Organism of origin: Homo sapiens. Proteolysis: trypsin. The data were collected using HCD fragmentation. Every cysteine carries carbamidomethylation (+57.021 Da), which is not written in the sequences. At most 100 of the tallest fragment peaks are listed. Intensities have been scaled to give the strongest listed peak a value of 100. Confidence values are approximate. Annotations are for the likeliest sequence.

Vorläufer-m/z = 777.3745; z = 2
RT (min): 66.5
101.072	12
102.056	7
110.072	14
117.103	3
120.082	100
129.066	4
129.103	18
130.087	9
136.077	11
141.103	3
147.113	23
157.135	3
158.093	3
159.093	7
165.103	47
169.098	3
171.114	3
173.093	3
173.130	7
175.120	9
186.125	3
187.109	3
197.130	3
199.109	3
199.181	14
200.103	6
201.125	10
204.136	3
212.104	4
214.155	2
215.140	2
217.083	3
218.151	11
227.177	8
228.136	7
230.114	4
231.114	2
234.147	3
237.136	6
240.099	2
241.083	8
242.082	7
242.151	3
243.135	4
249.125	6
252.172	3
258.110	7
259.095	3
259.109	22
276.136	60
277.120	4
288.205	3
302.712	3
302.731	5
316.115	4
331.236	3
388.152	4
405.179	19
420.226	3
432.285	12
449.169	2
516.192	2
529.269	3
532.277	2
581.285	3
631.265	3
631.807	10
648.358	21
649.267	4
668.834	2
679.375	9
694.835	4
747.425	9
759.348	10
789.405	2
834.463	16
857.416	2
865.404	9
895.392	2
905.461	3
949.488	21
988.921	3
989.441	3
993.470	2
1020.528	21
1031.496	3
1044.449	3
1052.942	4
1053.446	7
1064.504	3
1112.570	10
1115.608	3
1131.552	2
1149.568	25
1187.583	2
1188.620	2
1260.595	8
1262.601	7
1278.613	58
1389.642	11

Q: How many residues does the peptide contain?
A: A total of 14 residues.

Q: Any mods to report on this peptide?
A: Yes. Reportable: deamidation on Q10.

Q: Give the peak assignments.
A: y1 +K = 147.113; y2 +A = 218.151; y3 +L = 331.236; y4 +T = 432.285; y6 +SQ(+0.98) = 648.358; y7 +V = 747.425; y8 +S = 834.463; y9 +D = 949.488; y10 +A = 1020.528; y11 +E = 1149.568; y12 +E = 1278.613; b2 +FQ = 276.136; b3 +E = 405.179; y1-H2O = 129.103; y1-NH3 = 130.087; y2-NH3 = 201.125; y11-H2O = 1131.552; y12-H2O = 1260.595; y13-H2O²⁺ = 694.835; b2-NH3 = 259.109; b3-NH3 = 388.152; SV-H2O internal = 169.098; SV internal = 187.109; TL-H2O internal = 197.130; TL internal = 215.140; SQ(+0.98) internal = 217.083; QE-CO internal = 230.114; QE-H2O internal = 240.099; EE-H2O internal = 241.083; QE internal = 258.110; EE internal = 259.095; EAD internal = 316.115; imm. Q = 101.072; imm. E = 102.056; imm. F = 120.082

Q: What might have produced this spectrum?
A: FQEEADSVSQ(+0.98)TLAK
Assignment confidence: confident, 99%